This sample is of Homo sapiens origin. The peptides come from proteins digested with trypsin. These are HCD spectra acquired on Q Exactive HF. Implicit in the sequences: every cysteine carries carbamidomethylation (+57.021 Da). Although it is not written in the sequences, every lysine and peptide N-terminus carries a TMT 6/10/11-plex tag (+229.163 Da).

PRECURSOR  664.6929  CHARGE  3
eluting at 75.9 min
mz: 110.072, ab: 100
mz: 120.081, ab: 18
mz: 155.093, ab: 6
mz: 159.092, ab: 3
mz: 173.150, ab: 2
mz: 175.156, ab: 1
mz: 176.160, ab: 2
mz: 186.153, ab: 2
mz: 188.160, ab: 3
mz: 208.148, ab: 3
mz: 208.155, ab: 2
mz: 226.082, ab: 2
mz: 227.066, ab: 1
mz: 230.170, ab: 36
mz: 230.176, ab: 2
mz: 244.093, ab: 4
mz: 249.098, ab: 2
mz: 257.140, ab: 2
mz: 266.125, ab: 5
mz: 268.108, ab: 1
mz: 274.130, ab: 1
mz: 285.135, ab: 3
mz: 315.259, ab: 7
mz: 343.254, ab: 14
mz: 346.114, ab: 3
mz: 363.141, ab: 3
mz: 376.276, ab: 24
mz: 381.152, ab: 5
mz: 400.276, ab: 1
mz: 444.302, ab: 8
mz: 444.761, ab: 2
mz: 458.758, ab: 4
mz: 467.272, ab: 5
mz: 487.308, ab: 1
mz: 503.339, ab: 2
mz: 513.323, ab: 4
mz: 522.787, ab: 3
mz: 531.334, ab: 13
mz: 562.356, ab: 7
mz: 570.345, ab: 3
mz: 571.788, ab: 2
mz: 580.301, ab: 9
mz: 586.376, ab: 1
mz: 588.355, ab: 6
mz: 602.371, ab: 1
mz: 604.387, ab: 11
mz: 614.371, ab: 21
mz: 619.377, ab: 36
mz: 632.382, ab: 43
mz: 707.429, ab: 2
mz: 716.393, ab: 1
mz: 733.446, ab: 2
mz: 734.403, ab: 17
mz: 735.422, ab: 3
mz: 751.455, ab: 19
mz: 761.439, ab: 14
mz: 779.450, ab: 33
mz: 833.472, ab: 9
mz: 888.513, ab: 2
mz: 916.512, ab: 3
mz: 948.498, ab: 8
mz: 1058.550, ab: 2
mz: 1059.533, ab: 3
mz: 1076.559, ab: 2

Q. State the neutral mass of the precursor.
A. 1991.057 Da, i.e. (m/z − 1.00728) × 3.

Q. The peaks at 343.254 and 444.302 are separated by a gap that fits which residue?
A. The gap is 101.048, which matches threonine (T), residue mass 101.048.

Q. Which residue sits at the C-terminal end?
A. Lysine, symbol K.

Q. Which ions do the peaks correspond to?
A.
- y1 +K, 376.276
- y2 +W, 562.356
- y3 +G, 619.377
- y4 +D, 734.403
- y5 +V, 833.472
- y6 +D, 948.498
- y7 +Q, 1076.559
- b1 +I, 343.254
- b2 +T, 444.302
- b3 +S, 531.334
- b4 +T, 632.382
- b5 +F, 779.450
- b6 +H, 916.512
- b6++, 458.758
- b7++ +Q, 522.787
- b8++ +D, 580.301
- y4-H2O, 716.393
- y7-H2O, 1058.550
- y7-NH3, 1059.533
- b3-H2O, 513.323
- b4-H2O, 614.371
- b5-H2O, 761.439
- b8-NH3++, 571.788
- a1, 315.259
- a3, 503.339
- a4, 604.387
- a5, 751.455
- a6, 888.513
- internal QD, 244.093
- internal FH-CO, 257.140
- internal HQ, 266.125
- internal FH, 285.135
- internal HQD, 381.152
- H immonium, 110.072
- F immonium, 120.081
- W immonium, 159.092
- intact tag, 230.170

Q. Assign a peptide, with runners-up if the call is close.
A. ITSTFHQDVDGWK
How sure: almost certain, 99%

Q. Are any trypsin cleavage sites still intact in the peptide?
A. Count: 0.